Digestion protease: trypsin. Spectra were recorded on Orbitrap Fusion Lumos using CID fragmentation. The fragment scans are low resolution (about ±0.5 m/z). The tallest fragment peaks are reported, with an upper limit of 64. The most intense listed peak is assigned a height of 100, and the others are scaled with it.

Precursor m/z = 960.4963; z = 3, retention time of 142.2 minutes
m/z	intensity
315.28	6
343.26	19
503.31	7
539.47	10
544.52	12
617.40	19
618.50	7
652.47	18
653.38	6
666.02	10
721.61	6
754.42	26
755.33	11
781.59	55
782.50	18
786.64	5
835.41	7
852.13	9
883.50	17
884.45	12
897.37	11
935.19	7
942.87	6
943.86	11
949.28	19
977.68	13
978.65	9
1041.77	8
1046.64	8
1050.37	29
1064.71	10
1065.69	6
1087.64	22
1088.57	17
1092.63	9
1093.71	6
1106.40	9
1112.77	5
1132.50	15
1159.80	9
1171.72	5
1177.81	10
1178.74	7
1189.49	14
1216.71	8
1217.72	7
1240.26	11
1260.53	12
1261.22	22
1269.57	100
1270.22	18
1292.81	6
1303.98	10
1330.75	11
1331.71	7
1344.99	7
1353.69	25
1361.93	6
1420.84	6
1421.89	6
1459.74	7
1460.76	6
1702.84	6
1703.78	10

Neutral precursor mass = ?
2878.467 Da, i.e. (m/z − 1.00728) × 3.

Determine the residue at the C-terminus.
Arginine (R).

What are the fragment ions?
{"y4": 503.31, "y5 +N": 617.40, "y6 +H": 754.42, "y7 +E": 883.50, "y9 +GF": 1087.64, "y9 2+": 544.52, "y10 +E": 1216.71, "y11 +N": 1330.75, "y11 2+": 666.02, "y12 +E": 1459.74, "y14 +NE": 1702.84, "y14 2+": 852.13, "y18 2+": 1050.37, "y22 2+": 1269.57, "b1 +[TMT6plex]-L": 343.26, "b3 +PV": 539.47, "b4 +I": 652.47, "b5 +E": 781.59, "b7 +PV": 977.68, "b8 +S": 1064.71, "b9 +I": 1177.81, "b11 +NE": 1420.84, "b14 2+ +ENE": 897.37, "b18 2+": 1132.50, "b19 2+ +N": 1189.49, "b21 2+ +TQ": 1303.98, "y12-H2O 2+": 721.61, "b8-H2O": 1046.64, "b9-H2O": 1159.80, "a1": 315.28, "y5 13C": 618.50, "b4 13C": 653.38, "y6 13C": 755.33, "b5 13C": 782.50, "y7 13C": 884.45, "b7 13C": 978.65, "b8 13C": 1065.69, "y9 13C": 1088.57, "b9 13C": 1178.74, "y10 13C": 1217.72, "y11 13C": 1331.71, "b11 13C": 1421.89, "y12 13C": 1460.76}

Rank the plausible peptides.
[TMT6plex]-LPVIEPVSINEENEGFEHNTQVR, very strong

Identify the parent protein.
Non-structural maintenance of chromosomes element 4 homolog A (NSMCE4A, Q9NXX6), residues 326 to 348.

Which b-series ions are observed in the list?
b1, b3, b4, b5, b7, b8, b9, b11, b14, b18, b19 and b21.